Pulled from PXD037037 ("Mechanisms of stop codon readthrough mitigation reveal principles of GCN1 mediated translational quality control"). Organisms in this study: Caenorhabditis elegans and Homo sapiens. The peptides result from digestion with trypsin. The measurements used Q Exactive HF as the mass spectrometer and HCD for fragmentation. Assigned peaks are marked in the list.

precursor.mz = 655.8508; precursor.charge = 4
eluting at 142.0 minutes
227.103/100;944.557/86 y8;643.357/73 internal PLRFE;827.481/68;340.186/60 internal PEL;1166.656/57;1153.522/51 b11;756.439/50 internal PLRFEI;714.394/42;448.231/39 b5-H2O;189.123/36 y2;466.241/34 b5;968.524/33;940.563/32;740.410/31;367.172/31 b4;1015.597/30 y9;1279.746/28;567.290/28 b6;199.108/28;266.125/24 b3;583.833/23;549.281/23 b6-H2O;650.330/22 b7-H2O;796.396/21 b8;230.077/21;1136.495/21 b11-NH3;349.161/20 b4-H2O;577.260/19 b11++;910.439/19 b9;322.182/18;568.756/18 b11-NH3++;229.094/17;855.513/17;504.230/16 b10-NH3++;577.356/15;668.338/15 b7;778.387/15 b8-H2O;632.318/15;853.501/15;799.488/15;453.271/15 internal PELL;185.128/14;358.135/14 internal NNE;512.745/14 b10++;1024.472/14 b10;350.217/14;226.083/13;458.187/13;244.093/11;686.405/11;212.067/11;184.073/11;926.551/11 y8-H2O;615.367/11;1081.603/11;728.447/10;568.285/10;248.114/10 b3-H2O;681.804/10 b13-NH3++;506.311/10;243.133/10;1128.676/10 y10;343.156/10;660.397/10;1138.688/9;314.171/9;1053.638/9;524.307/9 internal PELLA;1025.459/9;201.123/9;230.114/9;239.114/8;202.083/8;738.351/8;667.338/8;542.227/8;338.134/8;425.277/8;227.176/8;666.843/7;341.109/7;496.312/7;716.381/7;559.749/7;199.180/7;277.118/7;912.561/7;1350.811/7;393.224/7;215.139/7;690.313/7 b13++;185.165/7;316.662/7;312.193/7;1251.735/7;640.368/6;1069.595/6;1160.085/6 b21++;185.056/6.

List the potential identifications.
GAHTVTTQNNEPELLAPLRFEIVA
How sure: 99%

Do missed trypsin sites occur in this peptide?
1, located after R19.